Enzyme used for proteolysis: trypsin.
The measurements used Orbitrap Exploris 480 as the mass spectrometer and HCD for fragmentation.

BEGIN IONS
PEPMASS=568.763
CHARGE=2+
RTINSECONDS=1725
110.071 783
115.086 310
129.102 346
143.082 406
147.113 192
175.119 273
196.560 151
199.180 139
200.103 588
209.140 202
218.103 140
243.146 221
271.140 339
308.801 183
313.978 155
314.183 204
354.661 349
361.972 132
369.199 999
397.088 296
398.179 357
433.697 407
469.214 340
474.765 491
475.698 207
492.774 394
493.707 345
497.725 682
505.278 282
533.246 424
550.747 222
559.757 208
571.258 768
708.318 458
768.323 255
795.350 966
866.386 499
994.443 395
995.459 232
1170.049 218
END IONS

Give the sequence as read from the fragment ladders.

The precursor at m/z 568.763, charge 2+, has a neutral mass of 1135.511 Da.

The y series goes from the C-terminus, and its starting value is water plus a proton (19.018):
y1 175.119: +156.101 = R
y3 369.199: +194.080 = possibly G + H (order not shown)
y5 571.258: +202.059 = possibly A + M, or D + S (order not shown)
y6 708.318: +137.060 = H
y7 795.350: +87.032 = S
y8 866.386: +71.036 = A
y 994.443: +128.057 = possibly Q, or A + G (order not shown)
Whole peptide (MH+) minus the last y ion: 142.08 = a mass that would fit A + A

Series: b; read from: N-terminus; start: a proton (1.007):
b2 143.082: +142.075 = a mass that would fit A + A
b3 200.103: +57.021 = G
b4 271.140: +71.037 = A
b 768.323: +497.183 = unidentified residues
The gap from the last b ion to the whole peptide (MH+, less water) is 350.19, which corresponds to unidentified residues

These singly charged ions give only part of the sequence: [142.075 Da]GAASH[202.059 Da][194.080 Da]R.

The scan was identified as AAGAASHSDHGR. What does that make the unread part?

AA accounts for the 142.075 gap (calc. 142.074).
SD accounts for the 202.059 gap (calc. 202.059).
HG accounts for the 194.080 gap (calc. 194.080).
The whole peptide comes to 1135.512 Da, against 1135.511 measured.

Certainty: 0.99
Annotation: 110.07 [immonium H], 115.09 [a2], 143.08 [b2], 175.12 [y1], 200.10 [b3], 243.15 [a4], 271.14 [b4], 354.66 [y6^2+], 369.20 [y3], 398.18 [y7^2+], 433.70 [y8^2+], 469.21 [y9^2+], 497.73 [y10^2+], 533.25 [y11^2+], 559.76 [parent-H2O^2+], 571.26 [y5], 708.32 [y6], 768.32 [b9], 795.35 [y7], 866.39 [y8], 994.44 [y10]